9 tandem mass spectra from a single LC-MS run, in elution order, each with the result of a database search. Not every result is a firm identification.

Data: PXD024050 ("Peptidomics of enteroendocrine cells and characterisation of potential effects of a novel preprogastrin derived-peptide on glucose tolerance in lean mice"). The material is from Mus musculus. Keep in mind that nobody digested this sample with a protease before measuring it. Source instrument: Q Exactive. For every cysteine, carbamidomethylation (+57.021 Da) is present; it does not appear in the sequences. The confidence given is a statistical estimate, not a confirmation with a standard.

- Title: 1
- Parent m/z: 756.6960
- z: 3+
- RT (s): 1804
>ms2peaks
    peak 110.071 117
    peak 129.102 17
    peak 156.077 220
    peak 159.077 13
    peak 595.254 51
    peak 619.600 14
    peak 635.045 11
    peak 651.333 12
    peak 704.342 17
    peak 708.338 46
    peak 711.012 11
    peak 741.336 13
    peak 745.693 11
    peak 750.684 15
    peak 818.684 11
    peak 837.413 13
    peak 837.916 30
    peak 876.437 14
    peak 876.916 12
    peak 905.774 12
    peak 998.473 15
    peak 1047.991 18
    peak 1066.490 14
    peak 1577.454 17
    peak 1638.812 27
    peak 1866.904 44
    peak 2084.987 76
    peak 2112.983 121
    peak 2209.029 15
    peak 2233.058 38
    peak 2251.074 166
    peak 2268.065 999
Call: GTNEDLEQRQFNKLGSASHH [0.90]
Mass error: -0.8 ppm
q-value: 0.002
Taxon: Mus musculus
Precursor neutral mass: 2267.066 Da
Annotated peaks:
mz,ion
156.077,y1+
595.254,y6+
708.338,y7+
1638.812,y14+
876.437,y15++
1866.904,y16+
998.473,y17++
159.077,b2+
837.413,b14++
2112.983,b19+
1047.991,b19-H2O++
2084.987,a19+
750.684,precursor-H2O+++
2268.065,precursor+
110.071,immonium H

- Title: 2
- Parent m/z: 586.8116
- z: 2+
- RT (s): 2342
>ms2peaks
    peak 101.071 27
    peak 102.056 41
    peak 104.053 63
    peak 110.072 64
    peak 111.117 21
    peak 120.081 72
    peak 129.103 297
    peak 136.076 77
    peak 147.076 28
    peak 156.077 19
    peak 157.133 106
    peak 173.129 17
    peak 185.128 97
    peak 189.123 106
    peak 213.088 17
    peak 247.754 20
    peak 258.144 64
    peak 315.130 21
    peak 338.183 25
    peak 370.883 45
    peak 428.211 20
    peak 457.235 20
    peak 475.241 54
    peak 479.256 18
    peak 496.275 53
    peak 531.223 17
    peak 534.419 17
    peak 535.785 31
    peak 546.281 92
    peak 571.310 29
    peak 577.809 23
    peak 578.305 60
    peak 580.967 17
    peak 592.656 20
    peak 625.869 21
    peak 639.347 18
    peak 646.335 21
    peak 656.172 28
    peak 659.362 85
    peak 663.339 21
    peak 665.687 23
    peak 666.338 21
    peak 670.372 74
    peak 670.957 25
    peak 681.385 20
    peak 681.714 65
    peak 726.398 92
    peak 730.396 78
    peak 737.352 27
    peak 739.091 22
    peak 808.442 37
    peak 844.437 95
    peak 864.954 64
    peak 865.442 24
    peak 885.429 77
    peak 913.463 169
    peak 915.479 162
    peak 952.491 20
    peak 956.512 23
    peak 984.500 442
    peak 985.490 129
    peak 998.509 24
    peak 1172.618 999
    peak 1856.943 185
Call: TGVANALAHRY [0.99]
Mass error: -1.0 ppm
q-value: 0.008
Taxon: Bos taurus
Precursor neutral mass: 1171.609 Da
Annotated peaks:
mz,ion
338.183,y2+
475.241,y3+
546.281,y4+
659.362,y5+
730.396,y6+
844.437,y7+
915.479,y8+
258.144,b3+
496.275,b10++
577.809,precursor-H2O++
1172.618,precursor+
110.072,immonium H
136.076,immonium Y

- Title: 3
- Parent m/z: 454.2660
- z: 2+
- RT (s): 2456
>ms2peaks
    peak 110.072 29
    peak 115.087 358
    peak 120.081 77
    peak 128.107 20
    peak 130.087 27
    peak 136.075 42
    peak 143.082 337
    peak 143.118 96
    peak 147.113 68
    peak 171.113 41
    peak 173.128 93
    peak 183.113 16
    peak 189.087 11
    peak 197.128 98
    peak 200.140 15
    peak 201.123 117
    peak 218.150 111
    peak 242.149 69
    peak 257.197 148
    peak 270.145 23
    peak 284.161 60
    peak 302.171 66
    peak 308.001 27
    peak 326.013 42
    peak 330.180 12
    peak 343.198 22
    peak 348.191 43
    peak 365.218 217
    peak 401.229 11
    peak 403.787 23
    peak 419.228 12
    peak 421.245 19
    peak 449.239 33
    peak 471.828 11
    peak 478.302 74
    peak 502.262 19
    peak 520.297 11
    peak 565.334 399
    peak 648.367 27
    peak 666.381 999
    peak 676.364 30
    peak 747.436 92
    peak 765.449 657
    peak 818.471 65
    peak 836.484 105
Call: AAVTSLFAK [0.99]
Mass error: -0.0 ppm
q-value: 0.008
Taxon: Bos taurus
Precursor neutral mass: 906.517 Da
Annotated peaks:
mz,ion
147.113,y1+
218.150,y2+
365.218,y3+
478.302,y4+
565.334,y5+
666.381,y6+
765.449,y7+
836.484,y8+
143.082,b2+
242.149,b3+
343.198,b4+
130.087,y1-NH3+
200.140,y2-H2O+
201.123,y2-NH3+
348.191,y3-NH3+
648.367,y6-H2O+
747.436,y7-H2O+
818.471,y8-H2O+
115.087,a2+
143.118,int(AV-CO)
171.113,int(AV)
189.087,int(TS)
284.161,int(TSL-H2O)
302.171,int(TSL)
419.228,int(SLFA)
449.239,int(TSLF)
120.081,immonium F

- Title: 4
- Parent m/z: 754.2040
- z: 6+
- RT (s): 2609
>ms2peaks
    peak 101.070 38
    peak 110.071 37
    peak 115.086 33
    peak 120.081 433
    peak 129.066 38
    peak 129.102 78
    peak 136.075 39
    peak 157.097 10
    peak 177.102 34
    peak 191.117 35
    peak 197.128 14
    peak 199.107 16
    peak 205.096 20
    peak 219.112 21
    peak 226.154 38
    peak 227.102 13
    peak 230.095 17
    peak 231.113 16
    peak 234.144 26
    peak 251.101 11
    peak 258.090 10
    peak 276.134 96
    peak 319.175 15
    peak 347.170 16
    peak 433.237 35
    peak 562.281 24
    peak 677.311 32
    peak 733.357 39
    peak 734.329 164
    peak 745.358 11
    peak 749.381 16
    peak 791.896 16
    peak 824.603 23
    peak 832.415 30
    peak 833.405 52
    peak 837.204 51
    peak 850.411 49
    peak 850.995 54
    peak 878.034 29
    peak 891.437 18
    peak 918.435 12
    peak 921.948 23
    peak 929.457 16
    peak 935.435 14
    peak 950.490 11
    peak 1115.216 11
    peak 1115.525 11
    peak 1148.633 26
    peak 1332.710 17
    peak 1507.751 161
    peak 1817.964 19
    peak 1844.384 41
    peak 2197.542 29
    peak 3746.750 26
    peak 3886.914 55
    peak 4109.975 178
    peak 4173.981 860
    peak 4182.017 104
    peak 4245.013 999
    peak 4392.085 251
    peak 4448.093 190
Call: unknown
Precursor neutral mass: 4519.180 Da

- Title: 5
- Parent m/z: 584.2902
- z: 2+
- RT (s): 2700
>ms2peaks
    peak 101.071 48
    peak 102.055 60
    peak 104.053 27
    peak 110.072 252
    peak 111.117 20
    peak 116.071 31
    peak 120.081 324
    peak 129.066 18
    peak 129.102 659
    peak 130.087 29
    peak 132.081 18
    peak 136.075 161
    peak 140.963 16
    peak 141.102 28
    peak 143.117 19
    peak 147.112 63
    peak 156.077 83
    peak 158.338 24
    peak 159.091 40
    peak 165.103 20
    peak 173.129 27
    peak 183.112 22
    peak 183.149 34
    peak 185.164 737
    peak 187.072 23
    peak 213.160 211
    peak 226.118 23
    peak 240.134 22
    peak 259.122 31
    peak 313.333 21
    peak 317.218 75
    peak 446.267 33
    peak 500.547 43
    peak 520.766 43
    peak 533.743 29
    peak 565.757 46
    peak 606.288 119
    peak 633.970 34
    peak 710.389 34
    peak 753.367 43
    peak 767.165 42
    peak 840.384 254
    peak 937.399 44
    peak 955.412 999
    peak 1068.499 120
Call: VLDSFCEGLK [0.99]
Mass error: +1.4 ppm
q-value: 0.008
Taxon: Bos taurus
Precursor neutral mass: 1166.566 Da
Annotated peaks:
mz,ion
147.112,y1+
317.218,y3+
446.267,y4+
606.288,y5+
753.367,y6+
840.384,y7+
955.412,y8+
1068.499,y9+
213.160,b2+
129.102,y1-H2O+
130.087,y1-NH3+
937.399,y8-H2O+
185.164,a2+
187.072,int(EG)
102.055,immonium E
120.081,immonium F

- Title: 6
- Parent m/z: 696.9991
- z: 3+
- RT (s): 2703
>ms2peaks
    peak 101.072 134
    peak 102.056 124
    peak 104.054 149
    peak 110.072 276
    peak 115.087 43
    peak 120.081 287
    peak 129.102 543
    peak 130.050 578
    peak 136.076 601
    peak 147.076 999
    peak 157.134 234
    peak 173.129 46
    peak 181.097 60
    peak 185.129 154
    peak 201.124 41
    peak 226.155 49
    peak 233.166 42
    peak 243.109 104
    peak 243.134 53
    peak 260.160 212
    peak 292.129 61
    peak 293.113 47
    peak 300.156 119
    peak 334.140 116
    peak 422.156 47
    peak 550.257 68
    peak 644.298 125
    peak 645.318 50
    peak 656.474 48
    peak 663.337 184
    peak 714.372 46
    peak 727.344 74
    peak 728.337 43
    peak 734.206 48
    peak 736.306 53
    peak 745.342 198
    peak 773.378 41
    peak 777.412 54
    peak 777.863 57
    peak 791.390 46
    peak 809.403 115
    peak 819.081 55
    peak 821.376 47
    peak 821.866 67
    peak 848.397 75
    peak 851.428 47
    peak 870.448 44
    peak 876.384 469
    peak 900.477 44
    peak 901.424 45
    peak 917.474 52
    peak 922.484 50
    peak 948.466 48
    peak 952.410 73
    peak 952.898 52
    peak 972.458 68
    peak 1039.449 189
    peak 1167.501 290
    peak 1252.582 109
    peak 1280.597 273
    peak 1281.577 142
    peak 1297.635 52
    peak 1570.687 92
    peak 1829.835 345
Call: SRAEAETMYQIKYEELQ [0.99]
Mass error: -3.8 ppm
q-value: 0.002
Taxon: Mus musculus
Precursor neutral mass: 2087.975 Da
Annotated peaks:
mz,ion
147.076,y1+
260.160,y2+
809.403,y6+
922.484,y7+
644.298,b6+
745.342,b7+
876.384,b8+
1039.449,b9+
1167.501,b10+
1280.597,b11+
1829.835,b15+
130.050,y1-NH3+
243.134,y2-NH3+
791.390,y6-H2O+
777.863,b13-NH3++
848.397,a8+
292.129,int(YQ)
293.113,int(YE)
422.156,int(YEE)
101.072,immonium Q
102.056,immonium E
104.054,immonium M
136.076,immonium Y

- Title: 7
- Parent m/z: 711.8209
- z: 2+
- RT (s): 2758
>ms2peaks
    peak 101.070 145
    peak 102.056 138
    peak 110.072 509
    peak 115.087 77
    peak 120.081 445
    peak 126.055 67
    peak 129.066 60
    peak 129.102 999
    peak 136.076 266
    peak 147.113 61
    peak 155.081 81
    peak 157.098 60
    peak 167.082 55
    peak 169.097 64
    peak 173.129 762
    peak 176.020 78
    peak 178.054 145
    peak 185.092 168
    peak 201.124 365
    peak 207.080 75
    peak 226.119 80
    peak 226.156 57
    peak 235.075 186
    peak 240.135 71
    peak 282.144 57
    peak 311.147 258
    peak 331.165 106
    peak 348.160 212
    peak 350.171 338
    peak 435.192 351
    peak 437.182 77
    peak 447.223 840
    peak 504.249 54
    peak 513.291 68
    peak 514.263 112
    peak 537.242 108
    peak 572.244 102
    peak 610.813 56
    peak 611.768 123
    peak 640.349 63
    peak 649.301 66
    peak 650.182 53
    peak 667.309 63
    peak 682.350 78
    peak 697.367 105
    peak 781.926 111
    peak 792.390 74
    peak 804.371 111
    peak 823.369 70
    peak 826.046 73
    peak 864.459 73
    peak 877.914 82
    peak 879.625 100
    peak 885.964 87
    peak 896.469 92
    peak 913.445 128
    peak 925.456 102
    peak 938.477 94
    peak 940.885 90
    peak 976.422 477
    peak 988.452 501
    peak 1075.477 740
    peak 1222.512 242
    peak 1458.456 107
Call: SLM(+15.99)SPSHYGPPSF [0.99]
Mass error: -0.9 ppm
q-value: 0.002
Taxon: Mus musculus
Precursor neutral mass: 1421.627 Da
Annotated peaks:
mz,ion
350.171,y3+
447.223,y4+
504.249,y5+
667.309,y6+
804.371,y7+
988.452,y9+
1075.477,y10+
1222.512,y11+
611.768,y11++
201.124,b2+
348.160,b3+
435.192,b4+
976.422,b9+
537.242,b10++
649.301,y6-H2O+
173.129,a2+
155.081,int(GP)
157.098,int(SP-CO)
167.082,int(SP-H2O)
185.092,int(SP)
207.080,int(M(+15.99)S-CO)
235.075,int(M(+15.99)S)
282.144,int(PPS)
110.072,immonium H
120.081,immonium F
136.076,immonium Y

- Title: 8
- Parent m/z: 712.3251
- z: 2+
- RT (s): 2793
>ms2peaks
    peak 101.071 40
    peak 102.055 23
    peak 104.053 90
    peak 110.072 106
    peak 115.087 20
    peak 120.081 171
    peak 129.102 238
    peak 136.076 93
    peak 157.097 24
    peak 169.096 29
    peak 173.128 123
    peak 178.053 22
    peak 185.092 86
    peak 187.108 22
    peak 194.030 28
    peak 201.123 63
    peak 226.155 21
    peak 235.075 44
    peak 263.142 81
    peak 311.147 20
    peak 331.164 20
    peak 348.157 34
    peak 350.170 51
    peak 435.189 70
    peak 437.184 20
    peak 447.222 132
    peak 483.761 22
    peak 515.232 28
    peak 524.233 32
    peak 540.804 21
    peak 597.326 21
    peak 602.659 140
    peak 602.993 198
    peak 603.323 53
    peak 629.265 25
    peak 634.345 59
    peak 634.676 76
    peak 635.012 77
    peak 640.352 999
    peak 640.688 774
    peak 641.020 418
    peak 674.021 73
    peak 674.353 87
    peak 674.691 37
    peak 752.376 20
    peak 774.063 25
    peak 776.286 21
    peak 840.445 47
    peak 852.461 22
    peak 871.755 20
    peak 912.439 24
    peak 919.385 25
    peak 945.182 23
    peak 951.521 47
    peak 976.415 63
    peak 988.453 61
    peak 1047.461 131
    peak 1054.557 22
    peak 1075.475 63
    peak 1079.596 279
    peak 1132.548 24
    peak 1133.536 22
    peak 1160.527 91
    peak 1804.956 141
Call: unassigned
Precursor neutral mass: 1422.636 Da

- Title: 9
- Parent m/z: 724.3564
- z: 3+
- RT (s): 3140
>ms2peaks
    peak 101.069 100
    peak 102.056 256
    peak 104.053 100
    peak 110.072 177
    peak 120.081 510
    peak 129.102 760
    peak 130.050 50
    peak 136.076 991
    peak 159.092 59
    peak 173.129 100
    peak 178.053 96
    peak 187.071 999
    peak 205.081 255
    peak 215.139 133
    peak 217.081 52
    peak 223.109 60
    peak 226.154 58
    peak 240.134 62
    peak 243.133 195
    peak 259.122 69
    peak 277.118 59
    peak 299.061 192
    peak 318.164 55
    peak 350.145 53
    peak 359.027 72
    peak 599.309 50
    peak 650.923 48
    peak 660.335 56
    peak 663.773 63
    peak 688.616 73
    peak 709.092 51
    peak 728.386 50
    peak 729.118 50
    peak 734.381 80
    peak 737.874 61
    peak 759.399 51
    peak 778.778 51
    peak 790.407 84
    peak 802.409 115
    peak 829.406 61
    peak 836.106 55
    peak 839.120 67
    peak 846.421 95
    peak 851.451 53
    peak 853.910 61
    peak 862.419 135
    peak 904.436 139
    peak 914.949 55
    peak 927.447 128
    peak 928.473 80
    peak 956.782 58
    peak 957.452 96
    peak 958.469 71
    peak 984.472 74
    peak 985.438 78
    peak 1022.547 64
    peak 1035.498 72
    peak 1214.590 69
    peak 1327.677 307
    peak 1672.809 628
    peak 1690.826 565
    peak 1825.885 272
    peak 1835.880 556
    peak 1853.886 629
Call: KQVQDQTEKELFESYIEG [0.99]
Mass error: +2.0 ppm
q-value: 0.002
Taxon: Bos taurus
Precursor neutral mass: 2170.047 Da
Annotated peaks:
mz,ion
205.081,y2+
318.164,y3+
599.309,b5+
957.452,b8+
1214.590,b10+
1327.677,b11+
737.874,b12++
802.409,b13++
1690.826,b14+
1853.886,b15+
927.447,b15++
187.071,y2-H2O+
240.134,b2-NH3+
120.081,b2-H2O++
1672.809,b14-H2O+
1835.880,b15-H2O+
1825.885,a15+
215.139,int(EL-CO)
217.081,int(ES)
243.133,int(EL)
277.118,int(FE)
101.069,immonium Q
102.056,immonium E
136.076,immonium Y